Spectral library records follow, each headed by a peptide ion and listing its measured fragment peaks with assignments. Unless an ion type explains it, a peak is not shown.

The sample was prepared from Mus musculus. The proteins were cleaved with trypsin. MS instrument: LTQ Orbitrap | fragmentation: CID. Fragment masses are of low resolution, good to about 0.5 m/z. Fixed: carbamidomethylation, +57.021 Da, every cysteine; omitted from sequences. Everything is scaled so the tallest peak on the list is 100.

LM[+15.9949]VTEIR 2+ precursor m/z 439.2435
{175.15, 2}(y1) {261.20, 22}(b2) {288.40, 21}(y2) {360.42, 17}(b3) {361.37, 3}(b3 13C) {383.08, 10}(y6^2+) {417.58, 8}(y3) {430.53, 77}(prec-H2O^2+) {518.41, 32}(y4) {519.38, 9}(y4 13C)
{572.47, 4}(b5-H2O) {590.49, 15}(b5) {591.40, 3}(b5 13C) {617.49, 100}(y5) {618.50, 34}(y5 13C) {703.52, 2}(b6) {764.53, 4}(y6)
Confidence: 99%